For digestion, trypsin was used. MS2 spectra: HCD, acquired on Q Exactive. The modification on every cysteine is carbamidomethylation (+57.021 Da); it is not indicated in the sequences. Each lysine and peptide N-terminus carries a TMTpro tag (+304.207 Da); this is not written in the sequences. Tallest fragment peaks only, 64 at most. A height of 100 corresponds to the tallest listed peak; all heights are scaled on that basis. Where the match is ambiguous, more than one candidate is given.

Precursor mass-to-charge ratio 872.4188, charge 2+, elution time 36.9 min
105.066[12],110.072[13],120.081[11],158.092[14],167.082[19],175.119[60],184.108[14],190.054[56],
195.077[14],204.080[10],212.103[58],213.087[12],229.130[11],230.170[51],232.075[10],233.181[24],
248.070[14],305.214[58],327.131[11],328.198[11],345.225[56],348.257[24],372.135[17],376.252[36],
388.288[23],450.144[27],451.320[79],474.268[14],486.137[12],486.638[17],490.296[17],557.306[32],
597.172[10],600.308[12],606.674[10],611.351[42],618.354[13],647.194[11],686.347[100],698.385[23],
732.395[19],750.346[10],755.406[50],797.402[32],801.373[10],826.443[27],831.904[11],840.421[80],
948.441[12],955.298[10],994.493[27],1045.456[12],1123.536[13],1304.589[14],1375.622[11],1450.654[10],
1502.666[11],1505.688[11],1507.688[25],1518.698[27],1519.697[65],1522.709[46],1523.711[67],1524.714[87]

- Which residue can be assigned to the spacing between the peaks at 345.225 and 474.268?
  A residue mass of 129.043, that of glutamate (E), matches the observed gap of 129.043.

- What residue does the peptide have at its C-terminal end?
  R (arginine).

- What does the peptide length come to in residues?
  Peptide length = 12 residues.

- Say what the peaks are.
  175.119 y1 +R, 345.225 y3 +GI, 474.268 y4 +E, 750.346 y6 +EM[+15.9949], 376.252 b1 +A, 490.296 b2 +N, 618.354 b3 +Q, 732.395 b4 +N, 994.493 b6 +FD, 1123.536 b7 +E, 158.092 y1-NH3, 328.198 y3-NH3, 557.306 y5-CH4SO, 686.347 y6-CH4SO, 801.373 y7-CH4SO, 948.441 y8-CH4SO, 1304.589 y11-CH4SO, 348.257 a1, 840.421 p-CH4SO 2+, 120.081 imm(F), 305.214 tag ion

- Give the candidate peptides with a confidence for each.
  ANQNFDEM[+15.9949]EGIR
Probability correct: 99%

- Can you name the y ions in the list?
  y1, y3, y4 and y6.